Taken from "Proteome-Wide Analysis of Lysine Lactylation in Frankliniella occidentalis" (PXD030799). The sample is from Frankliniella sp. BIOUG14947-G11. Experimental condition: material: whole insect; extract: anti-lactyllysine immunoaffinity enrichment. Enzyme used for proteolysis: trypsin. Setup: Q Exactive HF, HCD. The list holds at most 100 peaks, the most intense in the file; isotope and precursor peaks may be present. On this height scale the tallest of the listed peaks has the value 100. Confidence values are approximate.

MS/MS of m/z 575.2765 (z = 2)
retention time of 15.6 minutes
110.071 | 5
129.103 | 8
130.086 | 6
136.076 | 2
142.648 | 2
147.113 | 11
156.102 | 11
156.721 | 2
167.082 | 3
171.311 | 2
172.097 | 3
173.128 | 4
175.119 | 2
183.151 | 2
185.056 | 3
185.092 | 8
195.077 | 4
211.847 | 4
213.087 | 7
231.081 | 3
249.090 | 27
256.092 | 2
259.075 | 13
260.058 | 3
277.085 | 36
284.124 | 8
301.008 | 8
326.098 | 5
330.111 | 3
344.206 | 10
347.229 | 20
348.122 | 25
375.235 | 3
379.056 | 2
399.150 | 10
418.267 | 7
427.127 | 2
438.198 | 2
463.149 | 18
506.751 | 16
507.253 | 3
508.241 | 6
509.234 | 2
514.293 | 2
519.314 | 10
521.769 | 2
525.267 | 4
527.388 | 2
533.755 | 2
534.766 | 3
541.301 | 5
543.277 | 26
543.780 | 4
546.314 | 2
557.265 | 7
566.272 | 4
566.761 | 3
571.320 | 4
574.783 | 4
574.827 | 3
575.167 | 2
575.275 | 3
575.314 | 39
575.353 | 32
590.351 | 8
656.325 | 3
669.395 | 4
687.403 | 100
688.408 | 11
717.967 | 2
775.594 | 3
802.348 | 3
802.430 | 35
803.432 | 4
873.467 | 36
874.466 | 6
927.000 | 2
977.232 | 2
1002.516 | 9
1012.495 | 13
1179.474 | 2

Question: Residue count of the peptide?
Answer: It has 10 residues.

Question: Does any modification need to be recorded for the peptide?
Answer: Yes, namely oxidation on M1 and lactylation on K9.

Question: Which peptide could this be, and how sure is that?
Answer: M[Oxidation]EADPATAK[Lactyl]K, probability 90%

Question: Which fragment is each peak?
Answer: [(147.113, "y1"), (347.229, "y2"), (418.267, "y3"), (519.314, "y4"), (590.351, "y5"), (687.403, "y6"), (344.206, "y6^2"), (802.430, "y7"), (873.467, "y8"), (1002.516, "y9"), (277.085, "b2"), (348.122, "b3"), (463.149, "b4"), (129.103, "y1-H2O"), (130.086, "y1-NH3"), (669.395, "y6-H2O"), (213.087, "b2-CH4SO"), (259.075, "b2-H2O"), (284.124, "b3-CH4SO"), (330.111, "b3-H2O"), (399.150, "b4-CH4SO"), (249.090, "a2"), (543.277, "prec-CH4SO^2"), (566.272, "prec-H2O^2"), (566.761, "prec-NH3^2"), (575.275, "prec^2"), (541.301, "internal PATAK[Lactyl]"), (543.780, "prec-CH4SO^2 13C"), (688.408, "y6 13C"), (803.432, "y7 13C"), (874.466, "y8 13C")]

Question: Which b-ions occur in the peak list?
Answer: b2, b3 and b4.

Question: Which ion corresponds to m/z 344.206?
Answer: Identity of m/z 344.206: y6^2 - the last 6 residues (PATAKK), charge 2+.

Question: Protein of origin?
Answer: Peroxisomal multifunctional enzyme type 2 (LOC113212460, A0A6J1T0A3, Frankliniella occidentalis), residues 619 to 628; it is shared, with other genes numbering 1.